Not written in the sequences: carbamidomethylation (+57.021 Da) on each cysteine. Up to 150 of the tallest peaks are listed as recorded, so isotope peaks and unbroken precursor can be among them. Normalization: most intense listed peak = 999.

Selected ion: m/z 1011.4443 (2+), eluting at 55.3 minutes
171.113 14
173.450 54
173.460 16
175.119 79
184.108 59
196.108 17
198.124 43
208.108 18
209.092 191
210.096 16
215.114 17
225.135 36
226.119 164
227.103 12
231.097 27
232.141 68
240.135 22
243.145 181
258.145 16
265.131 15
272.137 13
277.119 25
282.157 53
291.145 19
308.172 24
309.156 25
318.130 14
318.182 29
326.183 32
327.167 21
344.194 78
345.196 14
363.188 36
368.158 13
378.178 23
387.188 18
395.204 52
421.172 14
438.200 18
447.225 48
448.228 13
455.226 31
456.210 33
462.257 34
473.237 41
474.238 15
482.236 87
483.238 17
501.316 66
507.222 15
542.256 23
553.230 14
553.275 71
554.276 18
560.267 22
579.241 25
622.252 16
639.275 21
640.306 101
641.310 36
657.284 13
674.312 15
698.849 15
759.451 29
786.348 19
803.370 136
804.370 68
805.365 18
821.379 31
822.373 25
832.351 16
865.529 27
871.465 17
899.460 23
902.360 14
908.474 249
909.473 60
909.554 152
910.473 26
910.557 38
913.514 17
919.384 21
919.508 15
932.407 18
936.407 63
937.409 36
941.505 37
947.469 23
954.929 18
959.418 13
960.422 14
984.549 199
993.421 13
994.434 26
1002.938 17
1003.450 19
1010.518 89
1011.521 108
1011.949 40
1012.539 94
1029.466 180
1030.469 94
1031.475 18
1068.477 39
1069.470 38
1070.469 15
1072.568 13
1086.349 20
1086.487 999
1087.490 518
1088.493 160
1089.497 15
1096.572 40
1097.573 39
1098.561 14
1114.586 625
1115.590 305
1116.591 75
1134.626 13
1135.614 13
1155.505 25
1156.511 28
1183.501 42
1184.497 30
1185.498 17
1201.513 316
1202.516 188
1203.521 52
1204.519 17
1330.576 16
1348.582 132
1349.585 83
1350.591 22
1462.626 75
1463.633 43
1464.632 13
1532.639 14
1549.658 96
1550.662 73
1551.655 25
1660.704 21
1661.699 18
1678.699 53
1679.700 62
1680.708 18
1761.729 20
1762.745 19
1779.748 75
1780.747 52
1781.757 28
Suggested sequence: NKTESNFN[Deamidated]GPEYSASYGR (prob. 99%)
Chemical formula: C86H124N24O33 | Precursor error: -1.1 ppm | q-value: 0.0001 | Organism: Fusobacterium nucleatum
Annotation: {"175.119": "y1", "209.092": "internal-PE-H2O", "210.096": "internal-PE-H2O iso1", "215.114": "y2-NH3", "225.135": "b2-H2O", "226.119": "b2-NH3", "227.103": "internal-PE", "231.097": "internal-TE", "232.141": "y2", "243.145": "b2", "318.130": "internal-TES", "326.183": "b3-H2O", "327.167": "b3-NH3", "344.194": "b3", "345.196": "b3 iso1", "378.178": "y3-NH3", "395.204": "y3", "455.226": "b4-H2O", "456.210": "b4-NH3", "473.237": "b4", "474.238": "b4 iso1", "482.236": "y4", "483.238": "y4 iso1", "542.256": "b5-H2O", "553.275": "y5", "554.276": "y5 iso1", "560.267": "b5", "640.306": "y6", "641.310": "y6 iso1", "657.284": "b6-NH3", "674.312": "b6", "786.348": "y7-NH3", "803.370": "y7", "804.370": "y7 iso1", "821.379": "b7", "919.384": "b8-NH3", "932.407": "y8", "936.407": "b8", "937.409": "b8 iso1", "993.421": "b9", "1002.938": "precursor-NH3++", "1029.466": "y9", "1030.469": "y9 iso1", "1031.475": "y9 iso2", "1068.477": "y10-H2O", "1086.487": "y10", "1087.490": "y10 iso1", "1088.493": "y10 iso2", "1089.497": "y10 iso3", "1183.501": "y11-H2O", "1184.497": "y11-H2O iso1", "1185.498": "y11-H2O iso2", "1201.513": "y11", "1202.516": "y11 iso1", "1203.521": "y11 iso2", "1204.519": "y11 iso3", "1330.576": "y12-H2O", "1348.582": "y12", "1349.585": "y12 iso1", "1350.591": "y12 iso2", "1462.626": "y13", "1463.633": "y13 iso1", "1464.632": "y13 iso2", "1532.639": "y14-NH3", "1549.658": "y14", "1550.662": "y14 iso1", "1551.655": "y14 iso2", "1660.704": "y15-H2O", "1661.699": "y15-H2O iso1", "1678.699": "y15", "1679.700": "y15 iso1", "1680.708": "y15 iso2", "1761.729": "y16-H2O", "1762.745": "y16-H2O iso1", "1779.748": "y16", "1780.747": "y16 iso1", "1781.757": "y16 iso2"}

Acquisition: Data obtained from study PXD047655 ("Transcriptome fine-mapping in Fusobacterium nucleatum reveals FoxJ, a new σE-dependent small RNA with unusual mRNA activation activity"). Organism(s): Fusobacterium nucleatum subsp. nucleatum ATCC 23726. Sample details: strain: ATCC 23726; material: cells; genome: NZ_CP028109.1. Peptides were generated by digestion with trypsin. Acquisition details: instrument Orbitrap Fusion, fragmentation HCD.